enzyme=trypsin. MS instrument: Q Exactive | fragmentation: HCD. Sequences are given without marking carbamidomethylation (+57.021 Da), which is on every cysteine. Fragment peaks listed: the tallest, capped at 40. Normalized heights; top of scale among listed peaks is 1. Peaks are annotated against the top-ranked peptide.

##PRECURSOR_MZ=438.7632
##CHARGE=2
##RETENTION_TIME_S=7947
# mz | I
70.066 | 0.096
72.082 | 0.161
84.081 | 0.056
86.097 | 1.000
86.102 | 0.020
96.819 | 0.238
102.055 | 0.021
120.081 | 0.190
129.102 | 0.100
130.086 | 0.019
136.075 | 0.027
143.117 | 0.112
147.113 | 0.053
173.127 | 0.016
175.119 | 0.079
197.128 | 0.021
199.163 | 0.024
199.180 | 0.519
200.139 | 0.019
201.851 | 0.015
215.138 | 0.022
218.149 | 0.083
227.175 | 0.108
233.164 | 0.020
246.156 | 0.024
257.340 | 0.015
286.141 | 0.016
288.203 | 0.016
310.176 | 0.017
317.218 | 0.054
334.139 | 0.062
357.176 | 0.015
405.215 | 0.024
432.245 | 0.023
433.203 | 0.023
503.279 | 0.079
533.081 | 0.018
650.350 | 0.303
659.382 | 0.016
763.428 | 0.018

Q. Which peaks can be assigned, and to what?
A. y1+ +K at 147.11 | y2+ +A at 218.15 | y3+ +V at 317.22 | y4+ +D at 432.25 | y5+ +A at 503.28 | y6+ +F at 650.35 | y7+ +L at 763.43 | b2+ +LL at 227.18 | b6+ at 659.38 | y1-H2O+ at 129.10 | y1-NH3+ at 130.09 | y2-H2O+ at 200.14 | a2+ at 199.18 | int. ADV at 286.14 | int. FAD at 334.14 | int. ADVA at 357.18 | imm(V) at 72.08 | imm(K-NH3) at 84.08 | imm(L/I) at 86.10 | imm(F) at 120.08

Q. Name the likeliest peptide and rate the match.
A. {"LLFADVAK": "confident"}

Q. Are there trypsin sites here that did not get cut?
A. No site was missed.

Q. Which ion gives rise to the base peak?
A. m/z 86.097 is identified as imm(L/I), representing the immonium ion of leucine or isoleucine.